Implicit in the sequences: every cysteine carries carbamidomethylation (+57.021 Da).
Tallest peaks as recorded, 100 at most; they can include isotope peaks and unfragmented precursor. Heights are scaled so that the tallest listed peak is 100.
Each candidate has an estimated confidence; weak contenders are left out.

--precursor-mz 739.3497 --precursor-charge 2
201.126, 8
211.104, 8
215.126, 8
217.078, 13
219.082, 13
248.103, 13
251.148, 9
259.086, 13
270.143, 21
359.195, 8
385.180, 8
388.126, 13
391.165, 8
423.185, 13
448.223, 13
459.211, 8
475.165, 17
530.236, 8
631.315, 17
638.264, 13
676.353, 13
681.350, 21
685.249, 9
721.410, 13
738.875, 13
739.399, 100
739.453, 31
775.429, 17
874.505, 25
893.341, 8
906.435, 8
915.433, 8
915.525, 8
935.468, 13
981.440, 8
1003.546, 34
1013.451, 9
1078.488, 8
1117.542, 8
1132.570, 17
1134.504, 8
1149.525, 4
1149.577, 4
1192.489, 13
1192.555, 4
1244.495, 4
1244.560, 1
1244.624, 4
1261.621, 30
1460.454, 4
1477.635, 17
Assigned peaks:
m/z 217.078: b_2
m/z 475.165: b_4
m/z 631.315: y_11++
m/z 676.353: y_6
m/z 775.429: y_7
m/z 874.505: y_8
m/z 1003.546: y_9
m/z 1132.570: y_10
m/z 1261.621: y_11
Proposed peptide: SEEEEVVEVSDVK 99%
PTMs: none
Elemental formula: C61H100N14O28
Mass error: +1.1 ppm
Cleavages seen: 6 of 12
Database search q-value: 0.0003
Neutral mass: 1476.685 Da
Stretches of unproven order: S1-E2, E8-K13

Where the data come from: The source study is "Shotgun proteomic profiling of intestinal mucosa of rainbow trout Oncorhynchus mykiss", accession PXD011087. The sample was prepared from Oncorhynchus mykiss. Recorded for this sample: material: posterior intestinal mucosa; treatment: Yersinia ruckeri biotype 2 (A7959-11) bath exposure; time: 3 days post exposure; extract: FASP tryptic digest. Protease for the digest: trypsin. Analysis was carried out on TripleTOF 5600.